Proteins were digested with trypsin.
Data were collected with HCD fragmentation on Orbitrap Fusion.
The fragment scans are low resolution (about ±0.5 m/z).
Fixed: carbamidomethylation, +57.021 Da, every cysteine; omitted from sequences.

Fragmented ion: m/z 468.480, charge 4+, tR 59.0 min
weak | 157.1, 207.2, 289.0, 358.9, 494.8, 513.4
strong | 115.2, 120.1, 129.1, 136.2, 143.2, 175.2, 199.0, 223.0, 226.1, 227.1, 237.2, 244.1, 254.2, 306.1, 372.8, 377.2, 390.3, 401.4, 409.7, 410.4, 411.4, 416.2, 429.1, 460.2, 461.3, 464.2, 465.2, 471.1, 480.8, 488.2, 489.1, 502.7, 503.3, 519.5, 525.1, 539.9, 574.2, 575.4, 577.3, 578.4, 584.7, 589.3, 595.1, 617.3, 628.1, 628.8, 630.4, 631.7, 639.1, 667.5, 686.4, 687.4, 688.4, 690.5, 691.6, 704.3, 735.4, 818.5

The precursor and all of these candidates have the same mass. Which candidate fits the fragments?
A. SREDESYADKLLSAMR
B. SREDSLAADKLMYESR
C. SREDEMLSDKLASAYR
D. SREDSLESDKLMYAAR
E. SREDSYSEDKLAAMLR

SREDESYADKLLSAMR, listed as A. Looking at matched b and y ions, we get 19 for A, 9 for B, 9 for C, 12 for D and 10 for E.

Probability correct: 99%
Fragment matches: y1+ (175.2); y2+ (306.1); y3+ (377.2); y5+ (577.3); y6+ (690.5); y7+ (818.5); y9++ (502.7); y10++ (584.7); y11++ (628.1); b2+ (244.1); b4+ (488.2); b5+ (617.3); y1-H2O+ (157.1); b6+ or b12++ (704.3); immonium Y (136.2); b4+ 13C (489.1); y5+ 13C (578.4); y6+ 13C (691.6)